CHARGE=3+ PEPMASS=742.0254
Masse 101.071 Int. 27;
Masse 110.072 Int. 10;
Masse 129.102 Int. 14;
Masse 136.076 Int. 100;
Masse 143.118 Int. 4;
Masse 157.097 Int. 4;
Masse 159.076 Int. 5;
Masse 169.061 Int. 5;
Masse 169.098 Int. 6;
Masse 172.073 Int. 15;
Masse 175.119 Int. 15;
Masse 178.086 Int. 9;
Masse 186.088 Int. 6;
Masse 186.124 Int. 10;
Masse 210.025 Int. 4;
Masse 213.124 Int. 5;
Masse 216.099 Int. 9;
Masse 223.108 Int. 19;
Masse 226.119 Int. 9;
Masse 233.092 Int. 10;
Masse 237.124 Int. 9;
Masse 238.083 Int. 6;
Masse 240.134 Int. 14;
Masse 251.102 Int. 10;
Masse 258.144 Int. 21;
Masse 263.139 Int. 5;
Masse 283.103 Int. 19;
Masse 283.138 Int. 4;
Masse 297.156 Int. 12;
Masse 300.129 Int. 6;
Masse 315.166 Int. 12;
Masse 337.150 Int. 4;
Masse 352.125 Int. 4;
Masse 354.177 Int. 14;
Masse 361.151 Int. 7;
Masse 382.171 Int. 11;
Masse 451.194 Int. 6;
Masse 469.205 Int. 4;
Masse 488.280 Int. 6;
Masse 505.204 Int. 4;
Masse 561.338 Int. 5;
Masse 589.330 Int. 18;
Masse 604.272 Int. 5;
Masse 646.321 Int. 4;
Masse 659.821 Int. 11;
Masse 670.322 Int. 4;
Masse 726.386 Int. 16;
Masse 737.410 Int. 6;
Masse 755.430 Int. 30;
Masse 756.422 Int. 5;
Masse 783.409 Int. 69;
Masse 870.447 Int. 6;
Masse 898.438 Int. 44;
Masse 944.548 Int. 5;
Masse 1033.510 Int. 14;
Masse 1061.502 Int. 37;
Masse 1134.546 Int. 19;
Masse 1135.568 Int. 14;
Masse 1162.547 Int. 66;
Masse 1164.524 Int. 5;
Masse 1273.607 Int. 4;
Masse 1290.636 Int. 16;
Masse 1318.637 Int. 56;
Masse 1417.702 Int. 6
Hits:
1. YSQGNVSAVGVTYDGHTALT[Formyl]R (0.80)
2. YSQGNVSAVGVTYDGHT[Formyl]ALTR (0.05)
These differ only in where the modification sits.
Fragment ions, assuming the first: [(101.071, "immonium Q"), (110.072, "immonium H"), (129.102, "VG-CO internal"), (136.076, "immonium Y"), (157.097, "VG internal"), (159.076, "SA internal"), (172.073, "GN internal"), (175.119, "y(1)"), (186.088, "QG internal"), (216.099, "SQ internal"), (223.108, "a(2)"), (233.092, "b(2)-H2O"), (240.134, "VSA-H2O internal"), (251.102, "b(2)"), (258.144, "VSA internal"), (300.129, "QGN internal"), (315.166, "SAVG internal"), (361.151, "b(3)-H2O"), (488.280, "y(4)"), (589.330, "y(5)"), (659.821, "y(12)²⁺"), (726.386, "y(6)"), (783.409, "y(7)"), (898.438, "y(8)"), (1061.502, "y(9)"), (1162.547, "y(10)"), (1318.637, "y(12)"), (1417.702, "y(13)")]

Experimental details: The proteins were cleaved with trypsin. Note that the instrument was Q Exactive HF.